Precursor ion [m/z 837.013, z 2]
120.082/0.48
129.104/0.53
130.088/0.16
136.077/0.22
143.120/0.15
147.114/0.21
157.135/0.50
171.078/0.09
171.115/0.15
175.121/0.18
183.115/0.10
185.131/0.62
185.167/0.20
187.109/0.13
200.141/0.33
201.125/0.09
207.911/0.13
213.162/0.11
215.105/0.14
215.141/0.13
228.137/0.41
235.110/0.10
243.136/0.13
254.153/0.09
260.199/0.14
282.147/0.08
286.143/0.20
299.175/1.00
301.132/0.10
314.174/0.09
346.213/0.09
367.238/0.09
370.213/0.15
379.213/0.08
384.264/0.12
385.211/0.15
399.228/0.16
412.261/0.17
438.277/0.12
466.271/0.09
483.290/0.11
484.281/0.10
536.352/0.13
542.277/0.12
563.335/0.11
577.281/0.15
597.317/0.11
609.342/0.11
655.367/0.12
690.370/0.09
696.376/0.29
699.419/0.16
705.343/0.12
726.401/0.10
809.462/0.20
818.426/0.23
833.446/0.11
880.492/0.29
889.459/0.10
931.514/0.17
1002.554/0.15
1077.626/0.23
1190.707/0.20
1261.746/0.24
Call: (ac)-KQINQ(deam)LYKQLLIK [0.50]; alternatively (ac)-KQIN(deam)QLYKQLLIK [0.40]; alternatively K(ac)QIN(deam)QLYKQLLIK [0.05]
The doubt is over which residue is modified.
Measured neutral mass: 1672.011 Da
Matched peaks (first sequence): y_1-H2O at 129.104, y_1-NH3 at 130.088, immonium Y at 136.077, a_1 at 143.120, y_1 at 147.114, b_1 at 171.115, y_2 at 260.199, b_2-NH3 at 282.147, b_2 at 299.175, a_3 at 384.264, b_3 at 412.261

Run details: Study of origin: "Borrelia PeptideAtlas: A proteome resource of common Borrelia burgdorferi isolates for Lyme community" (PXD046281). The sample is from Borreliella burgdorferi. Sample conditions: strain: B31; time: stationary phase; method: Q Exactive.